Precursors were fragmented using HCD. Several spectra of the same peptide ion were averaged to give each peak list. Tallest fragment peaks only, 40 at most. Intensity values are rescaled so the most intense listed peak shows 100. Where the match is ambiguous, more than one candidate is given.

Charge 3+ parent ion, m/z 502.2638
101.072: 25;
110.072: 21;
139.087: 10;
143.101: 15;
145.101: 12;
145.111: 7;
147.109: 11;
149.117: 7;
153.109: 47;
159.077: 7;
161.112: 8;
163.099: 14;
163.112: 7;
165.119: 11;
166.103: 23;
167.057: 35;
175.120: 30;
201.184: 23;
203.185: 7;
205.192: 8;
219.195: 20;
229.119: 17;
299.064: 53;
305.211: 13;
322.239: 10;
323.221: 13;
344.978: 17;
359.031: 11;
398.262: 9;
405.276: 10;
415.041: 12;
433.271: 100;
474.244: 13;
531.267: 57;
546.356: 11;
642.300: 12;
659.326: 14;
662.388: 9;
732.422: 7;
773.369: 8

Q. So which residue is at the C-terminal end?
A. Residue: arginine (R).

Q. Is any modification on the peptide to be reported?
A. Yes, it carries an iTRAQ 8-plex tag on the N-terminus.

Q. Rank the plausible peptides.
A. (itraq8)-QIDANQGGNQR (confidence 0.99)

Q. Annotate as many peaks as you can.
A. 175.120: y1, 474.244: y4, 531.267: y5, 659.326: y6, 773.369: y7, 433.271: b1, 546.356: b2, 732.422: b4, 642.300: y6-NH3, 405.276: a1, 101.072: Imm-Q, 305.211: intact tag

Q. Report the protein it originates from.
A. Protein YdgH (ydgH, P76177), residues 157 to 167.

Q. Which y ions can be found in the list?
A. y1, y4, y5, y6 and y7.

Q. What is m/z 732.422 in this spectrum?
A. The peak at m/z 732.422 comes from b4, that is, the first 4 residues (QIDA), charge 1+.

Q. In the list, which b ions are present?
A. b1, b2 and b4.